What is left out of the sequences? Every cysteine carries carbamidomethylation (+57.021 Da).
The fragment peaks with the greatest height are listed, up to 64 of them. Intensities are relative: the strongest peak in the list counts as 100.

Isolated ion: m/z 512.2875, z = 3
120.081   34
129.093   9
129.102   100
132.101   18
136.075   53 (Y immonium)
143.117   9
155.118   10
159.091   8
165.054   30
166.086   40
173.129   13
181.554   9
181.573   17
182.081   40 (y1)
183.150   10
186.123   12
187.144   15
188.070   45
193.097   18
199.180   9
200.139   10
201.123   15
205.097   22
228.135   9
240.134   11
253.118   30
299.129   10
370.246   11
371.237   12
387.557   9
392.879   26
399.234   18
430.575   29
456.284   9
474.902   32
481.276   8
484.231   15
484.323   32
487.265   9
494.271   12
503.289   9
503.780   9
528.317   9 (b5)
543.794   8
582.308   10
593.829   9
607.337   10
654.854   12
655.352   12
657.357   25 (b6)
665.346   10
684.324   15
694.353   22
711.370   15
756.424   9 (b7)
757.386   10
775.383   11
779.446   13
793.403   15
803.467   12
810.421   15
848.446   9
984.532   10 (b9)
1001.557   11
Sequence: KTGLQEVEVKAAVY (confidence 0.90)
Chemical formula: C69H115N17O22; Explained intensity: 13%; Backbone bonds with an ion: 5 of 13

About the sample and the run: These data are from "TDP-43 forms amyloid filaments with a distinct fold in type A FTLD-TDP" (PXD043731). The biological source of the sample is Homo sapiens. Protein digestion was performed with chymotrypsin. Instrument: Orbitrap Eclipse, HCD.